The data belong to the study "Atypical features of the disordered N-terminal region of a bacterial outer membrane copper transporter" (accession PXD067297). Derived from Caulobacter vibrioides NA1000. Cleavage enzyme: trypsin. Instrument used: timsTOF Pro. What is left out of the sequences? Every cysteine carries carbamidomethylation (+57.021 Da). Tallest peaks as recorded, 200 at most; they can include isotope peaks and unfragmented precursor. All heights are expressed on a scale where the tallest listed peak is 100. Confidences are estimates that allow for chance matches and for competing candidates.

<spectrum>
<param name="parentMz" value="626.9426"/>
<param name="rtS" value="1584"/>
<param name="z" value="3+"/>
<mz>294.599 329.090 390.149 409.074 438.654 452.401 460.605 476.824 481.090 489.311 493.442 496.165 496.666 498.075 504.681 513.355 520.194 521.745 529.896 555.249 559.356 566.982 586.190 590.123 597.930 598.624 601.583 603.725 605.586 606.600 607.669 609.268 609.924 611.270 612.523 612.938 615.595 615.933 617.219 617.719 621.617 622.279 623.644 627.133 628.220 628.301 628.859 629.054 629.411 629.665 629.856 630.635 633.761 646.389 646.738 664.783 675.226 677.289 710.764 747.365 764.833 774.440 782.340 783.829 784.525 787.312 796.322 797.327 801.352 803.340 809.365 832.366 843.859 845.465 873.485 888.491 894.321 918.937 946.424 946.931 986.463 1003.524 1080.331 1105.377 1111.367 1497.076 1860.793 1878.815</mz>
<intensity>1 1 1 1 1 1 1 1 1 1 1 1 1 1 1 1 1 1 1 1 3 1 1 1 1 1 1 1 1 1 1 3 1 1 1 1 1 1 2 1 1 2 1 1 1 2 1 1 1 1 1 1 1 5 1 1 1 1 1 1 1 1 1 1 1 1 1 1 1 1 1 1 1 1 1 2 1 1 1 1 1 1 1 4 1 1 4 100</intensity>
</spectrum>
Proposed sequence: SQTFSTADDNQSAVTIR with a calcium ion in place of two protons (+37.947 Da); the site is not settled (confidence 0.40)
Ions assigned:
mz,ion
555.25,y15+++
559.36,y5
597.93,y16+++
646.39,y6
664.78,y12++
774.44,y7
832.37,y15++
888.49,y8
1003.52,y9
1105.38,b10
1878.82,precursor